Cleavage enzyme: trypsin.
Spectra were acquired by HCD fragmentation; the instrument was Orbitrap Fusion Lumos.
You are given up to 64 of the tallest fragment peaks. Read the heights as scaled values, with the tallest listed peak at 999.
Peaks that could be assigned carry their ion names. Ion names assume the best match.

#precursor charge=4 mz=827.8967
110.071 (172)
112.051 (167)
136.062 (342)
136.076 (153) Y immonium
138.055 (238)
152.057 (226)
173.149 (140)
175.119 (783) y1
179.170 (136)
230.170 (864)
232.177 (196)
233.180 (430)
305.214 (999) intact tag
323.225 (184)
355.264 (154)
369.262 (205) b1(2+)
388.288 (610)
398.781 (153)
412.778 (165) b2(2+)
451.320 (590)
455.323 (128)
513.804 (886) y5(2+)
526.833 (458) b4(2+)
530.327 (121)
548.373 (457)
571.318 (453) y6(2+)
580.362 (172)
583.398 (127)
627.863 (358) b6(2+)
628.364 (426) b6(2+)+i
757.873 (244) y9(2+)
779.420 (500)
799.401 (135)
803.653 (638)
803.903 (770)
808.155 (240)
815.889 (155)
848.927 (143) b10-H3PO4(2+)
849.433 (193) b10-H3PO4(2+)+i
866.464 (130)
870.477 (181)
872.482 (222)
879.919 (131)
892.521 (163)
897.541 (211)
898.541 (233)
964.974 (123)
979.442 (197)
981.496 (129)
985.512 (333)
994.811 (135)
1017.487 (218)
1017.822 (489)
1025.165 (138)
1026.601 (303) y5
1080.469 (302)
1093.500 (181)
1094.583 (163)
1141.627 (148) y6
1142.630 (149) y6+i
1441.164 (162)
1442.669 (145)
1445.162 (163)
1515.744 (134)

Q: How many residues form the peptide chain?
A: The peptide is 19 residues long.

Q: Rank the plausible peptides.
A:
  [TMTpro]-K[TMTpro]SLDSDES[Phospho]EDEEDDYQQK[TMTpro]R, high, 95%

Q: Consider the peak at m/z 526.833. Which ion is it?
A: Peak at m/z 526.833, assigned b4(2+): the first 4 residues (KSLD), charge 2+.

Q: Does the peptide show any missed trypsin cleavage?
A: 2 missed: after K1 and K18.

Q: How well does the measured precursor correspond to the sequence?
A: The deviation from the calculated m/z of 827.8960 is +0.8 ppm.